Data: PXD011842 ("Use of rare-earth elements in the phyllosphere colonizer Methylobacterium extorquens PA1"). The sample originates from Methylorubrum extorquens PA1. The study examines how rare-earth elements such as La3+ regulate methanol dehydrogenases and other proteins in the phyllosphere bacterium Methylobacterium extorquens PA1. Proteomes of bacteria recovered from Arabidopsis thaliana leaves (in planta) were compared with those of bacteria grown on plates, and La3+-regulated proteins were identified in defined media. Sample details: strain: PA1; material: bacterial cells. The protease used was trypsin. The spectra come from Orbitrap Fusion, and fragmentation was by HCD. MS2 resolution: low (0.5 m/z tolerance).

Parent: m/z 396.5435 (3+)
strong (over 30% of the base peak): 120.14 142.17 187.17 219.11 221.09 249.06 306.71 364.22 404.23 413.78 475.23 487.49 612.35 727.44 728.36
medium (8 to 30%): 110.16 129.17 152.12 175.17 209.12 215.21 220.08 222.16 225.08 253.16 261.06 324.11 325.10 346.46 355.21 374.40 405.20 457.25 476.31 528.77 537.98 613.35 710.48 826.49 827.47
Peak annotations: 175.17: y1 +R, 404.23: y4 +GTA, 475.23: y5 +A, 612.35: y6 +H, 306.71: y6^2, 727.44: y7 +D, 364.22: y7^2, 826.49: y8 +V, 413.78: y8^2, 487.49: y9^2 +F, 537.98: y10^2 +T, 215.21: b2 +IT, 457.25: y5-H2O, 355.21: y7-H2O^2, 528.77: y10-H2O^2, 187.17: a2, 110.16: H immonium, 120.14: F immonium, 405.20: y4 M+1, 476.31: y5 M+1, 613.35: y6 M+1, 728.36: y7 M+1
Putative IDs:
  ITFVDHAGTAR [0.99]
Mods: none; Elemental formula: C52H82N16O16; Theoretical neutral mass: 1186.6095 Da; Precursor error: -0.7 ppm; Matched intensity: 68%; Backbone bonds with an ion: 8 of 10; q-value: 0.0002; Taxon: Methylorubrum extorquens; Residues the ladder does not order: G8-A10